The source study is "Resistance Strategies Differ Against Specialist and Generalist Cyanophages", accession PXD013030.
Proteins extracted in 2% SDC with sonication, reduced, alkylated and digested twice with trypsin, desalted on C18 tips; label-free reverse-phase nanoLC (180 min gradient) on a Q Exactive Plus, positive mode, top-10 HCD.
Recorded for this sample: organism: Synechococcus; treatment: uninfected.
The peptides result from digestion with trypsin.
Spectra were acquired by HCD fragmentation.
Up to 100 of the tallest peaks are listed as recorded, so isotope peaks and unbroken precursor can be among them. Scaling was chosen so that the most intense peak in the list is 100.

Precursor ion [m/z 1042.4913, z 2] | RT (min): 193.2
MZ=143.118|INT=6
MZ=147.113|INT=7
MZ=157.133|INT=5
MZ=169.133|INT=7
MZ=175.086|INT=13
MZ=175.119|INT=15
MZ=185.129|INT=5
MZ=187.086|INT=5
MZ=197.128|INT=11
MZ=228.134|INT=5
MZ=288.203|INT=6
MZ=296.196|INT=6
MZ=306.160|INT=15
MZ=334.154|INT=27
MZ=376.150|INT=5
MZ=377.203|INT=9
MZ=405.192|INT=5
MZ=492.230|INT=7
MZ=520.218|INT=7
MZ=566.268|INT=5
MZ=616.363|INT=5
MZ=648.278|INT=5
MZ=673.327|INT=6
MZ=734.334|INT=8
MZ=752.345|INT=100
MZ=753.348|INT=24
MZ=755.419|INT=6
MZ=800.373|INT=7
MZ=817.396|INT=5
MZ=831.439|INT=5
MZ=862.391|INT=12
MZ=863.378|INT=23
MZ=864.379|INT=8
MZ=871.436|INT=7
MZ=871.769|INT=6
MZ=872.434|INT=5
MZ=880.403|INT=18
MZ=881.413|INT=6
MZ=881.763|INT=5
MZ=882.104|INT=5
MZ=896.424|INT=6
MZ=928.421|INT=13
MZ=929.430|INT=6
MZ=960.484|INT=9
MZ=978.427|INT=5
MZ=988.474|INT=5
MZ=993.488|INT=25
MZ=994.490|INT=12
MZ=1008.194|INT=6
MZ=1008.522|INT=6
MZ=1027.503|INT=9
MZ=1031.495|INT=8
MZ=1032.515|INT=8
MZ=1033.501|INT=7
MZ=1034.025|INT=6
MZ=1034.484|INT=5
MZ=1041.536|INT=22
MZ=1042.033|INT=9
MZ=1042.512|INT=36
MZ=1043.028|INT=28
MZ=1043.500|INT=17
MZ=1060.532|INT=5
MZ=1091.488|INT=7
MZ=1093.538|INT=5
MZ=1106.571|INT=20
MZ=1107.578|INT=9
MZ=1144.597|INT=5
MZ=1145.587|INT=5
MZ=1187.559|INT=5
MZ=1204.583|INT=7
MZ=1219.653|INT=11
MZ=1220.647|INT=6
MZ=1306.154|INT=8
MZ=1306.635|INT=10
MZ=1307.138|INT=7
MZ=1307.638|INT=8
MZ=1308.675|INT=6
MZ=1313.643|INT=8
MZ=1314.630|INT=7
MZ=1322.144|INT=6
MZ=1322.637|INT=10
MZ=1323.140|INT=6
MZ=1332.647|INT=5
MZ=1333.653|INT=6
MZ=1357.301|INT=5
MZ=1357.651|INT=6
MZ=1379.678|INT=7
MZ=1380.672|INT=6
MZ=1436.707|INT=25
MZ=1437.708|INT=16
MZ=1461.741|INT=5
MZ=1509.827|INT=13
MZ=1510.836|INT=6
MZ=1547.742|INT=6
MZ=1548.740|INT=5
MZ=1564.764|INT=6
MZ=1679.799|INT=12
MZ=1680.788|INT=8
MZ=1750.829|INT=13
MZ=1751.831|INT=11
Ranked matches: {"FWADQGC[Carbamidomethyl]LLLQPYDTEK": "very high, 99%"}
Modified residues: carbamidomethylation on C7
Molecular formula: C95H138N22O29S
Error: -1.9 ppm
Intensity explained: 51%
Cleavages seen: 13 of 16
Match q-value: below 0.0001
Neutral mass: 2082.968 Da
Residues whose order the peaks leave open: F1-W2, P12-Y13, T15-E16
Explained peaks:
y6 752.35
b2 334.15
y12 1436.71
y8 993.49
y6 isotope 753.35
y7-NH3 863.38
y9 1106.57
y7 880.40
y12 isotope 1437.71
a2 306.16
y15 1750.83
y8 isotope 994.49
y7-H2O 862.39
y14 1679.80
y15 isotope 1751.83
y10 1219.65
y3 377.20
y9 isotope 1107.58
y7-NH3 isotope 864.38
y6-H2O 734.33
b4 520.22
b10 1204.58
b9 1091.49
y11 1379.68
y1 147.11
b11-H2O 1314.63
y4 492.23
b11 isotope 1333.65
y11 isotope 1380.67
y10 isotope 1220.65
y7 isotope 881.41
y13 1564.76
y13-NH3 1547.74
int. PYD 376.15
b3 405.19
b11 1332.65
y13-NH3 isotope 1548.74
b10-NH3 1187.56
b5 648.28